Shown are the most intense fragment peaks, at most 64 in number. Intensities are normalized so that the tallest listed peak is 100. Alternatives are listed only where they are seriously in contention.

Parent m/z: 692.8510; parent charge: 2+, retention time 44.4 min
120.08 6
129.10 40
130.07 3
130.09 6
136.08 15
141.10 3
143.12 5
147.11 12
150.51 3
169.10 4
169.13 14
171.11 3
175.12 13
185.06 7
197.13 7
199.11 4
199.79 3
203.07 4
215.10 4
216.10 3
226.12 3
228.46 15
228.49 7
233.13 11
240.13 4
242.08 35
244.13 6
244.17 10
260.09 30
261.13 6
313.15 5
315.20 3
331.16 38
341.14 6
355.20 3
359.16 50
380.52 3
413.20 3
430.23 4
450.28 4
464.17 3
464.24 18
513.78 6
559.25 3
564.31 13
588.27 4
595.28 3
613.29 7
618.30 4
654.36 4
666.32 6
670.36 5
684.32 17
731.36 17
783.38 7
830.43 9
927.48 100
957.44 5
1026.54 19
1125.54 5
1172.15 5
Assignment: DSGVVPVGTEEAPK
Certainty: almost certain, 99%
Chemical formula: C59H97N15O23; Theoretical neutral mass: 1383.6882 Da; Mass error: -0.5 ppm; Share of listed intensity explained: 67%; Bonds covered: 9 of 13; Protein's organism: Homo sapiens; Measured neutral mass: 1383.687 Da
Fragment annotation:
y1-18	129.10
y1-17	130.09
int. AP-28	141.10
y1	147.11
int. AP	169.10
int. VP-28	169.13
b2-18	185.06
int. VP	197.13
b2	203.07
b3-18	242.08
y2	244.17
b3	260.09
y3	315.20
a4	331.16
b4-18	341.14
int. PVGT	355.20
b4	359.16
y9^2	464.24
y10^2	513.78
b7	654.36
y7	731.36
y8	830.43
y9	927.48
y10	1026.54

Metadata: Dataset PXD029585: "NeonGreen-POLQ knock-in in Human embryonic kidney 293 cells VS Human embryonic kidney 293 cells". Derived from Homo sapiens. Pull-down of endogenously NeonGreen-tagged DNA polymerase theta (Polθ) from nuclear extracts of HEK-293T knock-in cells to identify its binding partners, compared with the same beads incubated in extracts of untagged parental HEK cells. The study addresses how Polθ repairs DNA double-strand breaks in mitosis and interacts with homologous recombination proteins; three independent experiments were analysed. The sample: strain: HEK-293T; material: nuclear extract; extract: mNeonGreen-Trap immunoprecipitation. Enzyme: trypsin. The peptide ions were fragmented by HCD; the mass spectrometer was Orbitrap Exploris 480.